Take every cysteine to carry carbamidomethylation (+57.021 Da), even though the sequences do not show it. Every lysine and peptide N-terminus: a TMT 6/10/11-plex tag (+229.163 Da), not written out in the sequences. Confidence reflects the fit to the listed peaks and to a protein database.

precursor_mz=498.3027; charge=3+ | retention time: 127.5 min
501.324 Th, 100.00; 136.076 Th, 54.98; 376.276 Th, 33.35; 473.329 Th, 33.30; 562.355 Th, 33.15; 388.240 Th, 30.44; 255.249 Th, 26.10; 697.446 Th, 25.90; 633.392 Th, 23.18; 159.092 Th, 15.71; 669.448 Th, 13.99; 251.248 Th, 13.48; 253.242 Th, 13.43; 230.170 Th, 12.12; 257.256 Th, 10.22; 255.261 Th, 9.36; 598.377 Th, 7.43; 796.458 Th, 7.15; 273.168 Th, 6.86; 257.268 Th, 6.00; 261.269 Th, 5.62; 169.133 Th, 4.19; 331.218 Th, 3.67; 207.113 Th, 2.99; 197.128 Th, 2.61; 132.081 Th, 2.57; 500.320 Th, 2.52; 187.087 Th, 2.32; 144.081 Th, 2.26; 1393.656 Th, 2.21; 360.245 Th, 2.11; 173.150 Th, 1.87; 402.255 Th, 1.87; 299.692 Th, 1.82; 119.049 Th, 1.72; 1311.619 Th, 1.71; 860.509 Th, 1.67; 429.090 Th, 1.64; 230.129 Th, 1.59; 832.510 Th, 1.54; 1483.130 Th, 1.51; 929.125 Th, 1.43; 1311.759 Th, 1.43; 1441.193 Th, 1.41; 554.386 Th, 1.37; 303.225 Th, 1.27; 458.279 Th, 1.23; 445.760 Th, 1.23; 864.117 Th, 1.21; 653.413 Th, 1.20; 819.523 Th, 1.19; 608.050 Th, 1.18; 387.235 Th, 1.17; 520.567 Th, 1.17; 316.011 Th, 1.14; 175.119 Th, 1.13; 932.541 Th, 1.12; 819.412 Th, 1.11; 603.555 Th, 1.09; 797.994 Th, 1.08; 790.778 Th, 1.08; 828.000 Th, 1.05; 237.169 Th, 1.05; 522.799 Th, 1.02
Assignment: TGIPVYAWK
Confidence: secure
Elemental formula: C67[13C]8H115N13[15N]2O16 | Calculated mass: 1491.8855 Da | Matched intensity: 75% | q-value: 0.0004 | From protein: adenosylhomocysteinase (A0A3Q2DK66) | Protein's organism: Cyprinodon variegatus | Measured neutral mass: 1491.886 Da | Order not fixed by the main ion series: none
Peaks accounted for:
mz,ion
136.08,immonium Y
159.09,immonium W
169.13,internal-PV-CO
197.13,internal-PV
230.17,whole tag
273.17,y2-NH3++
303.23,a1+
331.22,b1+
360.25,a2+
376.28,y1+
388.24,b2+
473.33,a3+
501.32,b3+
562.36,y2+
598.38,b4+
633.39,y3+
669.45,a5+
697.45,b5+
796.46,y4+
832.51,a6+
860.51,b6+

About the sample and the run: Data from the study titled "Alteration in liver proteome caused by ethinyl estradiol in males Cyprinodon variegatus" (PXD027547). The sample derives from Cyprinodon variegatus. Experimental condition: run type: fraction series; material: liver; sex: male; TMT mix: 5 ethinyl estradiol 100 ng/L pools and 5 solvent control (DMSO) pools; time: 7 days exposure. The proteins were cleaved with trypsin. The spectra were recorded on LTQ Orbitrap Elite.